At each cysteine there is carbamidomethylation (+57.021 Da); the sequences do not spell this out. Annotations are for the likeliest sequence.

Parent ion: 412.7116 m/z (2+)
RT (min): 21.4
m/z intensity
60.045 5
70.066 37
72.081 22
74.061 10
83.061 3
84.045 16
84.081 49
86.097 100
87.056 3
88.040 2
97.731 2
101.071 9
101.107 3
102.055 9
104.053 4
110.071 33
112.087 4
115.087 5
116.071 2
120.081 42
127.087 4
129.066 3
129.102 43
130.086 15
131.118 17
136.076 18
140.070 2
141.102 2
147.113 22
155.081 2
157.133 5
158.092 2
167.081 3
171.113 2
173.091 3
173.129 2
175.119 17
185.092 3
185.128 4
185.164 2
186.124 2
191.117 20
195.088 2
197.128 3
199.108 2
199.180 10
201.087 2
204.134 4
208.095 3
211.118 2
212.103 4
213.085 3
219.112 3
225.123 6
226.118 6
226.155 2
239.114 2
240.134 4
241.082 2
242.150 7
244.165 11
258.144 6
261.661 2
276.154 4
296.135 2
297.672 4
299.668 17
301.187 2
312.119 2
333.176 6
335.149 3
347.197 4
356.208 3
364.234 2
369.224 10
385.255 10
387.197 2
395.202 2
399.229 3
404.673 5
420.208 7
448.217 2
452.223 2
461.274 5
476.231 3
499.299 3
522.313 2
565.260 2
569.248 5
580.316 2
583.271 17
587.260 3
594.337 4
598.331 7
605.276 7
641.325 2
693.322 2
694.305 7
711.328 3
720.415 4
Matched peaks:
60.045  Imm-S
84.045  Imm-E-H2O
84.081  Imm-K-NH3
86.097  Imm-L/I
101.071  Imm-Q
101.107  Imm-K
102.055  Imm-E
129.102  y1-H2O
130.086  y1-NH3
136.076  Imm-Y
147.113  y1
225.123  b2-NH3
242.150  b2
258.144  y2-H2O
276.154  y2
333.176  y3
387.197  b3-H2O
420.208  y4
565.260  y5-H2O
583.271  y5
693.322  y6-H2O
694.305  y6-NH3
711.328  y6
Proposed peptide: LQYSGEK (0.99)
Formula: C36H57N9O13; Precursor error: +1.3 ppm; Cleavages seen: 6 of 6; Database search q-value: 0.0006; From protein: Calsyntenin-3 (Clstn3, Q99JH7); Organism: Mus musculus; Measured neutral mass: 823.409 Da; Residues the ladder does not order: none

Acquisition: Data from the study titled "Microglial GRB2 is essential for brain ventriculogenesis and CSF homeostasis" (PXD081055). Sample species: Mus musculus. Sample details: material: whole brain; genotype: wild type (Grb2 fl/fl control). For digestion, trypsin was used. Spectra were recorded on Q Exactive Plus using HCD fragmentation.